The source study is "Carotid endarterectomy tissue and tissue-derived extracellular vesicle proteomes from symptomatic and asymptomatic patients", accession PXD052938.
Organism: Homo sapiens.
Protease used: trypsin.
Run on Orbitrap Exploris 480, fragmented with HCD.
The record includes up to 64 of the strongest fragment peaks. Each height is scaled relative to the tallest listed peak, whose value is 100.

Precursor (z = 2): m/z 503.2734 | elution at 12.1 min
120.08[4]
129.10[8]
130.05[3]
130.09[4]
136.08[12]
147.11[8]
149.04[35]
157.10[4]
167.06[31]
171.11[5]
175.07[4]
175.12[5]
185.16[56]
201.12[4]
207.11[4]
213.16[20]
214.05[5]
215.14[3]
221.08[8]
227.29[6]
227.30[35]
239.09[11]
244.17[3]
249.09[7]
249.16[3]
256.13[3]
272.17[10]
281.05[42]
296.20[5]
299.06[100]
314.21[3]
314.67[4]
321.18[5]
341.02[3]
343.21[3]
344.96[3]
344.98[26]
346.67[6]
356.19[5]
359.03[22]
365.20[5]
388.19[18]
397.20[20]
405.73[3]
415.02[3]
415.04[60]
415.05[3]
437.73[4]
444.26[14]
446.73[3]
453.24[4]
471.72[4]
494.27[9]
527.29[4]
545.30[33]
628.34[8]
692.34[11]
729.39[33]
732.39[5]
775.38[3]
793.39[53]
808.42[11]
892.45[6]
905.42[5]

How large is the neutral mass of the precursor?
1004.532 Da. Working: subtract the proton mass 1.00728 from the m/z, then multiply by 2.

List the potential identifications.
LVTM(+15.99)TTAPR
Conf.: 0.99

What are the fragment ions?
175.12 = y1; 185.16 = a2; 213.16 = b2; 272.17 = y2; 296.20 = b3-H2O; 314.21 = b3; 314.67 = y6-CH4SO 2+; 343.21 = y3; 346.67 = y6 2+; 365.20 = y7-CH4SO 2+; 388.19 = y7-H2O 2+; 397.20 = y7 2+; 437.73 = y8-H2O 2+; 444.26 = y4; 446.73 = y8 2+; 494.27 = prec-H2O 2+; 527.29 = y5-H2O; 545.30 = y5; 628.34 = y6-CH4SO; 692.34 = y6; 729.39 = y7-CH4SO; 775.38 = y7-H2O; 793.39 = y7; 892.45 = y8

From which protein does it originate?
Amine oxidase [copper-containing] 3 (AOC3, Q16853), residues 208 to 216.

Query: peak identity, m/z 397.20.
mz=397.20; ion=y7 2+; description=the last 7 residues (TMTTAPR), charge 2+

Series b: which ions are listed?
b2 and b3.

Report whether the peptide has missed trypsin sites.
No site was missed.